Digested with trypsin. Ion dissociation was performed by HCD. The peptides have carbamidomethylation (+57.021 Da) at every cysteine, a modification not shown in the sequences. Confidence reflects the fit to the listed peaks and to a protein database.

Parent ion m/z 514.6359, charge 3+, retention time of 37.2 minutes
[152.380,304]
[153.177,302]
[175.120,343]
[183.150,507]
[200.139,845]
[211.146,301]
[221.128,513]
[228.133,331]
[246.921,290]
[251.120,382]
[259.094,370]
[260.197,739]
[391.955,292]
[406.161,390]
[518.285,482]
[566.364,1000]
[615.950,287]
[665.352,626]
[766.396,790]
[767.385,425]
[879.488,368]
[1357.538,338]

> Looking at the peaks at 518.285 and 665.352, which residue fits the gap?
The two peaks differ by 147.067; this matches phenylalanine (F), residue mass 147.068.

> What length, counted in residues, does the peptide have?
The peptide is 13 residues long.

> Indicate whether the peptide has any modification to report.
No reportable modification.

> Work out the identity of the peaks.
- 260.197: y2+
- 518.285: y4+
- 665.352: y5+
- 766.396: y6+
- 879.488: y7+
- 228.133: b2+
- 566.364: b5+
- 200.139: a2+
- 183.150: internal PL-CO
- 211.146: internal PL
- 259.094: internal EE
- 406.161: internal FEE

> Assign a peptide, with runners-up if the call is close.
NIKPLPLTFEEIK
Probability correct: 0.99

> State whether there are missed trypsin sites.
There are none.

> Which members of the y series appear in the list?
y2, y4, y5, y6 and y7.

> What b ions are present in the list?
b2 and b5.

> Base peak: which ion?
m/z 566.364 is b5+: the first 5 residues (NIKPL), charge 1+.